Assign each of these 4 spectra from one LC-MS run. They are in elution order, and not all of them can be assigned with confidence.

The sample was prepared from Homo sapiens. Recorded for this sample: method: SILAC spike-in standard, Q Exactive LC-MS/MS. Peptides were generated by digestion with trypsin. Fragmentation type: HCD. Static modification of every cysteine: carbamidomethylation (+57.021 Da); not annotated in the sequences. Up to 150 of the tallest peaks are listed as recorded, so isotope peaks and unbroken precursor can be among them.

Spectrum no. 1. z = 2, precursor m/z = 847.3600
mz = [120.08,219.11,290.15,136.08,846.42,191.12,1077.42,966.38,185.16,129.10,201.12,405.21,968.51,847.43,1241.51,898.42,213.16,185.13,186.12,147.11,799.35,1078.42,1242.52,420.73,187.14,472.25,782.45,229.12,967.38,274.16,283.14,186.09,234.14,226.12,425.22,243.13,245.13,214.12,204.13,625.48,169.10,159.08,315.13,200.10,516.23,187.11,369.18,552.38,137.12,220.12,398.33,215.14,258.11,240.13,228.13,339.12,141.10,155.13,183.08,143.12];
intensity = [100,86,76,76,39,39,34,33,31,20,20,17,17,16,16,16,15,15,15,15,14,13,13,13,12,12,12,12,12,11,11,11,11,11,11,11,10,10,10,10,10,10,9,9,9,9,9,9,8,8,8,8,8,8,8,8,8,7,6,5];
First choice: FAAYFQQ(deam)GDMESNGK, 90%; or FAAYFQQGDMESN(deam)GK, 5%
Cleavages seen: 7 of 14; Neutral mass: 1692.705 Da
Ion assignments, assuming the first:
120.08: imm F
219.11: b2
290.15: b3
136.08: imm Y
191.12: a2
1077.42: y10-NH3
966.38: y9
129.10: y1-H2O
405.21: y4
1241.51: y11
186.12: y2-H2O
147.11: y1
1078.42: y10-NH3 iso1
967.38: y9 iso1
204.13: y2
315.13: internal QQ(deam)G
516.23: y5-H2O
187.11: y2-NH3
220.12: b2 iso1
258.11: internal QQ(deam)

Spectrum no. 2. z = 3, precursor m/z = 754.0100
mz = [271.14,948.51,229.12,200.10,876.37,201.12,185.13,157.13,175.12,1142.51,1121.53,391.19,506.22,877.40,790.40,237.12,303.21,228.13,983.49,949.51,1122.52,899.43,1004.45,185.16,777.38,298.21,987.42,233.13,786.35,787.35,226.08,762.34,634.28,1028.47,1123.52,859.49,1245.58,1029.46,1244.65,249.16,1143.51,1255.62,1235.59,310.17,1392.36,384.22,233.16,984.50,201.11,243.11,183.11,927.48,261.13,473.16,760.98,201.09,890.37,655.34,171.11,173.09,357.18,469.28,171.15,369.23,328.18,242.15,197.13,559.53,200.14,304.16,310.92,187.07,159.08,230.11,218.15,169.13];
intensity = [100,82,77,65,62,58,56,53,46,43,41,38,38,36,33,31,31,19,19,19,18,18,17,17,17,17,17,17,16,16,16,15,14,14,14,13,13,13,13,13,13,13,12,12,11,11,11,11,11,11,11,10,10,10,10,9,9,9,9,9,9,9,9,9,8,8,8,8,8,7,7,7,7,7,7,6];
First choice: LDYQHEIENLQNQQDSER picked at isotope +1, 75%; or LDYQHEIEN(deam)LQNQQDSER, 10%; or other, 15%
Neutral mass: 2259.008 Da (M+1 peak)
Ion assignments, assuming the first:
229.12: b2
876.37: y7
201.12: a2
175.12: y1
1142.51: b9
391.19: y3
506.22: y4
877.40: b14²⁺
899.43: b7
1004.45: y8
987.42: y8-NH3
786.35: b6
787.35: b6 iso1
762.34: y6
634.28: y5
1028.47: b8
1143.51: b9 iso1
357.18: internal IEN
304.16: y2

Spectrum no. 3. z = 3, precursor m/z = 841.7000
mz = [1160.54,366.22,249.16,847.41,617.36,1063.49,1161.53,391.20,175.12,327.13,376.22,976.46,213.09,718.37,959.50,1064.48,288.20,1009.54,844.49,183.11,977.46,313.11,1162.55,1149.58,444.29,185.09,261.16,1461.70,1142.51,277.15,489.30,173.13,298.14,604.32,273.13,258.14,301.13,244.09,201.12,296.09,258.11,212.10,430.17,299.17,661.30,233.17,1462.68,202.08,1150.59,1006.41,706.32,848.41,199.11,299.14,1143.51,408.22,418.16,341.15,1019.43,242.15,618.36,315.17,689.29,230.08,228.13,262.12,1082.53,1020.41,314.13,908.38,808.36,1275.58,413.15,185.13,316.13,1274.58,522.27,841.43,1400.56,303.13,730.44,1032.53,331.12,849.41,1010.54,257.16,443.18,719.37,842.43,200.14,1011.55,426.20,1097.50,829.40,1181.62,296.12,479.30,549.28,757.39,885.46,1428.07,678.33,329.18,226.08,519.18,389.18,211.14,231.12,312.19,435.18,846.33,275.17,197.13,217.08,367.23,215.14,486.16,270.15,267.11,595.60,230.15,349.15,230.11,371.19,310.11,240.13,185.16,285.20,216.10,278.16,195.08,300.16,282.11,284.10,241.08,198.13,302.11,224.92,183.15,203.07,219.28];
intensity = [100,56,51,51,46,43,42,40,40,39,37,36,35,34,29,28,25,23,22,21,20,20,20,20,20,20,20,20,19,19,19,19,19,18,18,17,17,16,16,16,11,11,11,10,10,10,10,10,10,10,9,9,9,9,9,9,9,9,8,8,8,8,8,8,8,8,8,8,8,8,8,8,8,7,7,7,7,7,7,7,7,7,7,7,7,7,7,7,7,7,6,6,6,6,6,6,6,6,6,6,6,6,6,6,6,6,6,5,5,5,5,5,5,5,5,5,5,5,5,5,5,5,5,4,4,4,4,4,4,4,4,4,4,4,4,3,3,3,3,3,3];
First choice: YLNWESDQPDNPSEENCGVIR picked at isotope +1, 80%; or YLNWESDQ(deam)PDNPSEENCGVIR, 5%
Neutral mass: 2522.078 Da (M+1 peak)
Ion assignments, assuming the first:
1160.54: y10
249.16: a2
847.41: y7
1063.49: y9
391.20: b3
175.12: y1
327.13: internal PDN
976.46: y8
718.37: y6
288.20: y2
977.46: y8 iso1
313.11: internal SDQ-H2O
444.29: y4
1142.51: y10-H2O
277.15: b2
604.32: y5
430.17: internal NWE
706.32: b5
848.41: y7 iso1
299.14: internal NPS
1143.51: y10-H2O iso1
341.15: internal DQP
689.29: b5-NH3
314.13: internal PSE
908.38: b7
1275.58: y11 iso1
1274.58: y11
331.12: internal SDQ
443.18: internal PSEE
719.37: y6 iso1
829.40: y7-H2O
296.12: internal PSE-H2O
678.33: a5
278.16: b2 iso1

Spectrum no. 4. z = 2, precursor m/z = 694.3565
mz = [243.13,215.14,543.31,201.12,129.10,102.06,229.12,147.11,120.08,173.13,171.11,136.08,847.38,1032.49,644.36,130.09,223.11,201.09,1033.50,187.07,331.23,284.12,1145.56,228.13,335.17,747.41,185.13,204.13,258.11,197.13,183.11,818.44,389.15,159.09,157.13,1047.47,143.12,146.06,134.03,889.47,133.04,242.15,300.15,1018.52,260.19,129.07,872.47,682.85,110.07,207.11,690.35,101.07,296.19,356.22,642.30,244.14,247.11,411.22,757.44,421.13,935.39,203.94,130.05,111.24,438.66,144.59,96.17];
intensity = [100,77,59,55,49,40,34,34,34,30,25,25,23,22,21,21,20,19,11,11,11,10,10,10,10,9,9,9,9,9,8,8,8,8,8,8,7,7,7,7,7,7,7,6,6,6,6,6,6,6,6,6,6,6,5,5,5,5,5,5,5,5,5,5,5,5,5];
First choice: LEICN(deam)LTPDALK, 90%
Cleavages seen: 9 of 11; Neutral mass: 1386.698 Da
Ion assignments:
243.13: b2
215.14: a2
543.31: y5
129.10: y1-H2O
102.06: imm E
147.11: y1
1032.49: y9
644.36: y6
130.09: y1-NH3
1033.50: y9 iso1
331.23: y3
284.12: internal PDA
1145.56: y10
389.15: internal ICN(deam)
133.04: imm C(cam)
300.15: internal DAL
260.19: y2
872.47: y8
356.22: b3
244.14: b2 iso1
757.44: y7